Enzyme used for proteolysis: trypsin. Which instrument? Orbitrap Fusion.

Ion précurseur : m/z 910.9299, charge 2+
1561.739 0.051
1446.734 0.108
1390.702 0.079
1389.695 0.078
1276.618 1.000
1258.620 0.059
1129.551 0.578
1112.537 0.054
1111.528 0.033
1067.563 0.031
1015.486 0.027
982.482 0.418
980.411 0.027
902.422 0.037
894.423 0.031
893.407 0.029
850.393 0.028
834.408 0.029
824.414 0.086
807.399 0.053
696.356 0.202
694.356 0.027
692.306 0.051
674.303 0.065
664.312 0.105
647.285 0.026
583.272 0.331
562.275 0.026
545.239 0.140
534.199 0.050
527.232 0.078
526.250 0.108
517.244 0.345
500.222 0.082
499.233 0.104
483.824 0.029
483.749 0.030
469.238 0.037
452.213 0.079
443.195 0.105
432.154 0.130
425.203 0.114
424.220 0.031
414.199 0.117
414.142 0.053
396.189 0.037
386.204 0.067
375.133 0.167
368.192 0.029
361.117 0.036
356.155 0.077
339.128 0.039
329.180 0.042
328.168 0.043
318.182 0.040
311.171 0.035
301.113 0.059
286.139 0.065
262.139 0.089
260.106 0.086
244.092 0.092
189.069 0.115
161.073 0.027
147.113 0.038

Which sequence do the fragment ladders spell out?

Given a precursor m/z of 910.9299 and a charge of 2+, the neutral mass equals 1819.845 Da.

y series, C-terminal residue first, counted from water plus a proton (19.018):
y1 147.113: +128.095 = K
y2 262.139: +115.026 = D
y3 425.203: +163.064 = Y
y4 526.250: +101.047 = T
y5 583.272: +57.022 = G
y6 696.356: +113.084 = L/I
y7 824.414: +128.058 = Q
y9 982.482: +158.068 = perhaps A + S, or G + T (order unknown)
y10 1129.551: +147.069 = F
y11 1276.618: +147.067 = F
y12 1389.695: +113.077 = L/I
y13 1446.734: +57.039 = G
Between the last y ion and the whole peptide (MH+): 374.12 = an unread stretch

b series from the N-terminal end, starting value H+ (1.007):
b2 189.069: +188.062 = perhaps G + M, or S + T (order unknown)
b3 260.106: +71.037 = A
b4 375.133: +115.027 = D
b5 432.154: +57.021 = G
b6 545.239: +113.085 = L/I
b7 692.306: +147.067 = F

Result: [188.062]ADGLFF[158.068]QLGTYDK, incomplete where a mass is shown. Read L as L or I.

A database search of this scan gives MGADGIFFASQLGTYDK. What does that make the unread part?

188.062 = MG (calculated 188.062)
158.068 = AS (calculated 158.069)
Total: 1819.845 Da calculated, 1819.845 Da from the precursor.

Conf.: confident
Annotation:
  1276.618 y11+
  1129.551 y10+
  982.482 y9+
  517.244 a6+
  583.272 y5+
  696.356 y6+
  375.133 b4+
  545.239 b6+
  432.154 b5+
  189.069 b2+
  425.203 y3+
  1446.734 y13+
  526.250 y4+
  664.312 a7+
  244.092 int GAD
  262.139 y2+
  260.106 b3+
  824.414 y7+
  1390.702 y12+ M+1
  1389.695 y12+
  527.232 b6-H2O+
  386.204 int SQLG
  286.139 int DGI
  301.113 int GADG
  1258.620 y11-H2O+
  414.142 b5-H2O+
  1561.739 y14+
  692.306 b7+
  329.180 int SQL
  318.182 int GIF
  147.113 y1+
  902.422 p-NH3++
  311.171 int SQL-H2O
  894.423 y8-NH3+
  161.073 a2+